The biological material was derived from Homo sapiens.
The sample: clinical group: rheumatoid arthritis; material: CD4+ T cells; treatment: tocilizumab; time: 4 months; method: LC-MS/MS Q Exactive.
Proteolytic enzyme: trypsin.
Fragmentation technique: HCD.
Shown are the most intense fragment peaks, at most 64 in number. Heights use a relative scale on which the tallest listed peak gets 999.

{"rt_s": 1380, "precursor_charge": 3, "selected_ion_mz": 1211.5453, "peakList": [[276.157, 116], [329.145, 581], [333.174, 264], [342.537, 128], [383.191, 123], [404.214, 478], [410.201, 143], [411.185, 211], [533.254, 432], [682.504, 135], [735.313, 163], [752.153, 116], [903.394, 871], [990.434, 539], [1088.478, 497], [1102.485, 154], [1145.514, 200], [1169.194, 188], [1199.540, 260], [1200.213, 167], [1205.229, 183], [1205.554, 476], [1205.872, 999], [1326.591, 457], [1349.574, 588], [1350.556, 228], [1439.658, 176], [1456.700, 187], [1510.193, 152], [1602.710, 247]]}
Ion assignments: 276.157 [y2 +EK], 333.174 [y3 +G], 404.214 [y4 +A], 533.254 [y5 +E], 735.313 [y7 +SD], 903.394 [y9 +PA], 990.434 [y10 +S], 1349.574 [y13 +TEE], 1088.478 [y21^2], 1510.193 [y28^2], 1602.710 [y30^2 +AN], 329.145 [b3 +QAE], 1456.700 [b13], 410.201 [b4-H2O], 411.185 [b4-NH3], 1326.591 [b12-NH3], 1439.658 [b13-NH3], 1205.229 [precursor-H2O^3], 1205.554 [precursor-NH3^3]
Peptide matches: {"QAEVANQETKEDLPAENGETKTEESPASDEAGEK isolated at M+1": "85%"}
PTMs: none; Chemical formula: C147H235N41O66; Monoisotopic mass: 3630.6293 Da; Protein match: Non-histone chromosomal protein HMG-14 (HMGN1, P05114); Protein's organism: Homo sapiens; Measured neutral mass: 3631.614 Da (M+1 peak)